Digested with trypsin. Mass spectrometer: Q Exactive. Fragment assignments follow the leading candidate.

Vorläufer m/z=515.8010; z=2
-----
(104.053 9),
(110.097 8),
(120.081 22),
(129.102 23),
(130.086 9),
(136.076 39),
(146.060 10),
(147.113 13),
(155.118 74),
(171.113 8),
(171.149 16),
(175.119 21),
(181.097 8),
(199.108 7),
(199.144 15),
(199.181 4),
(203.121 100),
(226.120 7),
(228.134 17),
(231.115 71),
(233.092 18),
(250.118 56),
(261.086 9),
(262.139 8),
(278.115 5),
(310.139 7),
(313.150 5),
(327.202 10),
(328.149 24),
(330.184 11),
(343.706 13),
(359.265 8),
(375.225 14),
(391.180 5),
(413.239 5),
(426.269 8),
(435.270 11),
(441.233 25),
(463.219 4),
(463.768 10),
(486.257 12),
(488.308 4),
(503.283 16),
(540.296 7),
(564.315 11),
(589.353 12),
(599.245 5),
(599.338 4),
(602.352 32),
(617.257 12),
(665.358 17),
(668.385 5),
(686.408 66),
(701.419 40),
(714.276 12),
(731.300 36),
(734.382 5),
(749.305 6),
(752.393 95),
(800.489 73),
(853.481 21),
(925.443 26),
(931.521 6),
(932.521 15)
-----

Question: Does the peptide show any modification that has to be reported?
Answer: None.

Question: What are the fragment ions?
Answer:
y(1) +K: 147.11
y(2) +D: 262.14
y(3) +I: 375.23
y(4) +Q: 503.28
y(5) +V: 602.35
y(6) +V: 701.42
y(7) +V: 800.49
y(8) +M: 931.52
b(2) +VM: 231.12
b(3) +V: 330.18
y(1)-H2O: 129.10
y(1)-NH3: 130.09
y(4)-NH3: 486.26
a(2): 203.12
internal VVQ: 327.20
internal VVVQ: 426.27
imm M: 104.05

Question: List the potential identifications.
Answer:
* VMVVVQIDK | 99%
Another precursor seems to contribute: NYSTELFR (2+), giving y(1) 175.12, b(2) 278.12, y(3) 435.27, y(4) 564.32, y(5) 665.36, y(6) 752.39